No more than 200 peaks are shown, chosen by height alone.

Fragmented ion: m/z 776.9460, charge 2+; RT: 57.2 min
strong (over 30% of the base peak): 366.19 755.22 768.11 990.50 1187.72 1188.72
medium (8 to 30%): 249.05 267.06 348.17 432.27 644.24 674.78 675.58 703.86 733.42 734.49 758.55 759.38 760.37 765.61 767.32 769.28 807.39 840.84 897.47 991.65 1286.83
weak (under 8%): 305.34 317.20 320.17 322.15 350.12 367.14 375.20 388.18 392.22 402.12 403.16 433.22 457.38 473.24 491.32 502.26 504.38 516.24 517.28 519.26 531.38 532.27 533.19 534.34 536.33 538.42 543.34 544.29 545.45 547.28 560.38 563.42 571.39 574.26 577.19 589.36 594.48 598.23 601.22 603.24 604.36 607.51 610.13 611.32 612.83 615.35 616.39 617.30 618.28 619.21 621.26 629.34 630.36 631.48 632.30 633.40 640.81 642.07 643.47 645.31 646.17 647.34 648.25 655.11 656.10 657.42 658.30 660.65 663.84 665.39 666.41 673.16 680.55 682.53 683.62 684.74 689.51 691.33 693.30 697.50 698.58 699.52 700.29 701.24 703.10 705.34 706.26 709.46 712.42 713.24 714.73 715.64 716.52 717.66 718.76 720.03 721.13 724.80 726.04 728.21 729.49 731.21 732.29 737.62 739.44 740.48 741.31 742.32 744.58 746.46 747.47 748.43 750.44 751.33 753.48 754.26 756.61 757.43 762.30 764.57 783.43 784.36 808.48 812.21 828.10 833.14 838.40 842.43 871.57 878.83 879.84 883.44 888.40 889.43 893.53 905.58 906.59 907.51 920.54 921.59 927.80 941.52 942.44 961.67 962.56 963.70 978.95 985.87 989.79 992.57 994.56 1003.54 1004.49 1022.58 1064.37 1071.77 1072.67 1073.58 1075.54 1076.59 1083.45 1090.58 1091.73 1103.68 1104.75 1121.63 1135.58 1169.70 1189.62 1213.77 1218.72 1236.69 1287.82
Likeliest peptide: EHVPVAIYLVN(deam)GIK
Est. probability: 98%
Molecular formula: C73H117N17O20 | Monoisotopic mass: 1551.8661 Da | Explained intensity: 38% | Cleavages seen: 8 of 13 | Organism: Acidithiobacillus caldus | Precursor neutral mass: 1551.877 Da | Order not fixed by the main ion series: E1-H2, P4-A6, Y8-L9, G12-I13
Marked peaks:
b2-H2O 249.05
b2 267.06
y3 317.20
b3-H2O 348.17
b3 366.19
b3 13C 367.14
y4 432.27
y4 13C 433.22
y5 531.38
b5-H2O 544.29
b6-H2O 615.35
b6 633.40
y12^2 or y6 644.24
b13^2 703.86
b7 746.46
b7 13C 747.47
precursor-H2O^2 768.11
y7 807.39
y7 13C 808.48
y8 920.54
y8 13C 921.59
b10-H2O 1103.68
b10-H2O 13C 1104.75
b10 1121.63
y11 1187.72
y11 13C 1188.72
b11 1236.69
y12 1286.83
y12 13C 1287.82

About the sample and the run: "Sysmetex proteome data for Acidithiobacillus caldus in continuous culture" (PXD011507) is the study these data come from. The sample was obtained from Acidithiobacillus caldus. Conditions of this sample: strain: DSM 8584; genome: GCF_000175575.2; setting: axenic continuous culture, 38 °C; medium: Mackintosh basal salt medium with 5 mM potassium tetrathionate, pH 2.0. Enzyme: trypsin. Spectra from LTQ Orbitrap Elite, fragmentation method CID. Fragment m/z values are accurate only to about 0.5.